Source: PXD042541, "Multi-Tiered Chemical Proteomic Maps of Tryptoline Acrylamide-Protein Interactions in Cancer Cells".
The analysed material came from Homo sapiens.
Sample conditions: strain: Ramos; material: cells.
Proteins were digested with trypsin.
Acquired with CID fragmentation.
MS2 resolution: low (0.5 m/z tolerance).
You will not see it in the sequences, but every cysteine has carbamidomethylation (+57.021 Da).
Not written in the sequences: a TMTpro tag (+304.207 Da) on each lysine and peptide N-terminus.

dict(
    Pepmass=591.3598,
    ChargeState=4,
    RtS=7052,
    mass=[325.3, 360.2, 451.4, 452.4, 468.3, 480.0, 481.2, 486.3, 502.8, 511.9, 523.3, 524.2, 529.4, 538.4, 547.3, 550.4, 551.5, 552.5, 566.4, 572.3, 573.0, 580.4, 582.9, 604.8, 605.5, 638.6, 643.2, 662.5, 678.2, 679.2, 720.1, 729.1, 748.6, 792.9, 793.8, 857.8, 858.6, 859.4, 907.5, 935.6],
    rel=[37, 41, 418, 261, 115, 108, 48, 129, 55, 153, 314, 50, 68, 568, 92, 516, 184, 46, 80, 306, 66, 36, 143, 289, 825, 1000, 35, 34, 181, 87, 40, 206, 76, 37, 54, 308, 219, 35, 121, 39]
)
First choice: EILDKFTEEVVK (confidence 0.99)
Molecular formula: C90[13C]21H183N17[15N]6O31
Share of listed intensity explained: 30%
Bonds covered: 8 of 11
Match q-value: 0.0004
Protein match: 4-trimethylaminobutyraldehyde dehydrogenase (ALDH9A1, P49189)
Residues: 299-310
Taxon: Homo sapiens
Residues whose order the peaks leave open: E1-I2, L3-K5
Fragment matches:
325.3: y3^2
451.4: y1
529.4: b2-H2O
547.3: b2
550.4: y2
551.5: y2 M+1
604.8: b5^2
678.2: b6^2
792.9: b8^2
857.8: b9^2
907.5: y5